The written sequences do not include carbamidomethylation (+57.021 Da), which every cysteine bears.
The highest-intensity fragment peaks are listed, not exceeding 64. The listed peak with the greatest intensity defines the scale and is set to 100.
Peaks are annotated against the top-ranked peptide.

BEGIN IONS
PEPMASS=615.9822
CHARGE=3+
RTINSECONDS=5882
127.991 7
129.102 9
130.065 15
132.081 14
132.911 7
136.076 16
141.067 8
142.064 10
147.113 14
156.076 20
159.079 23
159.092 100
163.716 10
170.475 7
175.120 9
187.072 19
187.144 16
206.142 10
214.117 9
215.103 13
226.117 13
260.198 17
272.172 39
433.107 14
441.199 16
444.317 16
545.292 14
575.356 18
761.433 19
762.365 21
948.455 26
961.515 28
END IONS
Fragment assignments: y1 (147.11) | y2 (260.20) | y3^2+ (187.14) | y4 (444.32) | y5 (575.36) | y6 (761.43) | y8 (961.52) | b2 (187.07) | y1-H2O (129.10) | a2 (159.08) | internal NV (214.12) | immonium W (159.09)
Suggested sequence: GENVEGLWAEWMALIK
Assignment confidence: very strong, 99%
Also possible: none
Mods: none | Chemical formula: C85H128N20O24S | Calculated monoisotopic mass: 1844.9131 Da | Cleavages seen: 8 of 15 | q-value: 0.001 | Neutral mass: 1844.925 Da | Stretches of unproven order: G1-E2, N3-W8, A9-E10

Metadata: The enzyme used for digestion was trypsin. Peptide fragmentation: HCD.